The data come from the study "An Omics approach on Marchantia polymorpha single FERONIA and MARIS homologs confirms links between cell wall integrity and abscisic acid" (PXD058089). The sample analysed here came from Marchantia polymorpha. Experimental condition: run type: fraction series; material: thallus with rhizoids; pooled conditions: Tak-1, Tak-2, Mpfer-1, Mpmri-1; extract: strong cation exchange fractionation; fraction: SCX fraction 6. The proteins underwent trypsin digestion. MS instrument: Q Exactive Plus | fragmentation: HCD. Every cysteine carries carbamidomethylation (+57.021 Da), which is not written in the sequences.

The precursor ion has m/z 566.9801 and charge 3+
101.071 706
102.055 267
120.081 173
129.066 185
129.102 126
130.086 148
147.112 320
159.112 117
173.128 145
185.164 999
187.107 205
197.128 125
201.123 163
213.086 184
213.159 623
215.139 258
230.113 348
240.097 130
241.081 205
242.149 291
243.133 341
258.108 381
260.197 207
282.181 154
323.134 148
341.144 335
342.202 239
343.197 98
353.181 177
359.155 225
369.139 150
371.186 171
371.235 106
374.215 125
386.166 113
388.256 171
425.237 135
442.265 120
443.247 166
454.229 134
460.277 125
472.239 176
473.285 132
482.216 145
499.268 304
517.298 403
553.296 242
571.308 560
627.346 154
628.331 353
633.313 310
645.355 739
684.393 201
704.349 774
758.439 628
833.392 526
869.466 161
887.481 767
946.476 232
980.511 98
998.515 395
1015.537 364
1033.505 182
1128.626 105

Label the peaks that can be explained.
147.112,y_1+ +K
260.197,y_2+ +L
388.256,y_3+ +Q
517.298,y_4+ +E
645.355,y_5+ +Q
758.439,y_6+ +L
887.481,y_7+ +E
1015.537,y_8+ +Q
1128.626,y_9+ +I
213.159,b_2+ +VL
342.202,b_3+ +E
443.247,b_4+ +T
571.308,b_5+ +Q
684.393,b_6+ +I
129.102,y_1-H2O+
130.086,y_1-NH3+
627.346,y_5-H2O+
628.331,y_5-NH3+
869.466,y_7-H2O+
998.515,y_8-NH3+
499.268,y_8-H2O++
425.237,b_4-H2O+
553.296,b_5-H2O+
185.164,a_2+
215.139,LE-CO internal
230.113,TQ internal
240.097,QE-H2O internal
242.149,QI internal
243.133,LE internal
258.108,QE internal
341.144,ETQ-H2O internal
343.197,TQI internal
359.155,ETQ internal
386.166,QEQ internal
472.239,LETQ internal
101.071,immonium Q
102.055,immonium E

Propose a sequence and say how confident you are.
VLETQIQELQEQLK
How sure: 99%
Runners-up: none

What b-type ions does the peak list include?
b2, b3, b4, b5 and b6.

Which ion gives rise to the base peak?
The peak at m/z 185.164 is the ion a_2+, which here means the first 2 residues (VL), charge 1+, minus CO.

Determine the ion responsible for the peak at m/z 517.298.
The peak at m/z 517.298 comes from y_4+, that is, the last 4 residues (EQLK), charge 1+.

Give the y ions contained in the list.
y1, y2, y3, y4, y5, y6, y7, y8 and y9.